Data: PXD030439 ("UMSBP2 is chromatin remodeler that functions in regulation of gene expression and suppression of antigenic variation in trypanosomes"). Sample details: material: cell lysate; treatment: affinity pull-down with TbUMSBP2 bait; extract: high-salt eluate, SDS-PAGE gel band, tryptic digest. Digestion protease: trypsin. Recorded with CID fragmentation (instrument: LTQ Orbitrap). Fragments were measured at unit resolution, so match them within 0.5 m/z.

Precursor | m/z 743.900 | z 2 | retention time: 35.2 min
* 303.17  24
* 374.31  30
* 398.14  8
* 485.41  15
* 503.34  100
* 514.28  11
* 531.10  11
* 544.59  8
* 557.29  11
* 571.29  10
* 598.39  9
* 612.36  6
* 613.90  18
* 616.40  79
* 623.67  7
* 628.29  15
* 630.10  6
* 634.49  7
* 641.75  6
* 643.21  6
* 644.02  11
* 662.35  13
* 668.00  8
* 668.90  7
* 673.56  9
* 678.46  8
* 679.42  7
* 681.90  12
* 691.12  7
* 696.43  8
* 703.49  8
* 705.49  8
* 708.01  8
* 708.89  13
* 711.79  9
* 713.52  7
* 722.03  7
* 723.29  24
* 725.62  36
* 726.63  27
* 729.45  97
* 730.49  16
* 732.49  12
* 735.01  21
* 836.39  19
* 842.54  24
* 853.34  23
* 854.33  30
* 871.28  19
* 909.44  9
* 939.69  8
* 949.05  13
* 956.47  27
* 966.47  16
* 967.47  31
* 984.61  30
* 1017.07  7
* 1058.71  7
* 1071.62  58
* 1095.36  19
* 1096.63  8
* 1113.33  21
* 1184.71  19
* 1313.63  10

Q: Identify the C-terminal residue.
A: Arginine, R.

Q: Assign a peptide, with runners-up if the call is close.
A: SNTIDNILLEAQR (prob. 99%)

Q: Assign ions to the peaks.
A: b3+ or y2+ at 303.17, y3+ at 374.31, b4-H2O+ at 398.14, y4+ at 503.34, b5-NH3+ at 514.28, y5-H2O+ at 598.39, y5+ at 616.40, b6-NH3+ at 628.29, y11-H2O++ at 634.49, y6+ at 729.45, y6+ 13C at 730.49, precursor-H2O++ at 735.01, y7+ at 842.54, y8-NH3+ at 939.69, y8+ at 956.47, b9-H2O+ at 966.47, b9+ at 984.61, y9+ at 1071.62, b10-NH3+ at 1096.63, y10+ at 1184.71

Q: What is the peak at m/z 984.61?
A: That's b9+ at m/z 984.61, in other words the first 9 residues (SNTIDNILL), charge 1+.

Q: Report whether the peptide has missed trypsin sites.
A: No missed sites.